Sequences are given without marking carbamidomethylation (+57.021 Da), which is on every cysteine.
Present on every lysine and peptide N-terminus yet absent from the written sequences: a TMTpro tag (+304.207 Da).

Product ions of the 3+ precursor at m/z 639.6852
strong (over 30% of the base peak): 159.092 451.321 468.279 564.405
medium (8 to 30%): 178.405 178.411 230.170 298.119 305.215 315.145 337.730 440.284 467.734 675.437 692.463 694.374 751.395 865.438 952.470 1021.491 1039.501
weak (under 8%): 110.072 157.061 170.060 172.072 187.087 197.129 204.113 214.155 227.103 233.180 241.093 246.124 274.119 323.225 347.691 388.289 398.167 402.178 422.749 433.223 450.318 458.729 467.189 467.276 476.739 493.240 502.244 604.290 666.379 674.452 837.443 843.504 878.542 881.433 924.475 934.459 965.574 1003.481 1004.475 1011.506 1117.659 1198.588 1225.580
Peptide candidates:
* YPEGNSSWQIK (very high)
Theoretical neutral mass: 1916.0289 Da; Precursor error: +2.5 ppm; Intensity explained: 78%; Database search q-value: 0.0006; Taxon: Homo sapiens; Observed mass: 1916.034 Da; Order taken from the database: P2-E3
Assigned peaks: imm(W) 159.092, int GN 172.072, int PE 227.103, int SW-CO 246.124, int SW 274.119, tag ion 305.215, int WQ 315.145, int PEGN 398.167, int SWQ 402.178, a1 440.284, y1 451.321, b1 468.279, y2 564.405, a3 666.379, y3-H2O 674.452, y3-NH3 675.437, y3 692.463, b3 694.374, b4 751.395, a5 837.443, b5 865.438, y4 878.542, a6 924.475, b6-H2O 934.459, b6 952.470, y5 965.574, a7 1011.506, b7-H2O 1021.491, b7 1039.501, b8 1225.580

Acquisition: Organism(s): Homo sapiens. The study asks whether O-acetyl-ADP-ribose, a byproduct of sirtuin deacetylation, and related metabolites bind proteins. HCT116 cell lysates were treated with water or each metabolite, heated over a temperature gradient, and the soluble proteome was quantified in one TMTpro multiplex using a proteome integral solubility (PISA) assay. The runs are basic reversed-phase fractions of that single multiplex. The digestion used trypsin. Instrument: Orbitrap Fusion Lumos; fragmentation: HCD.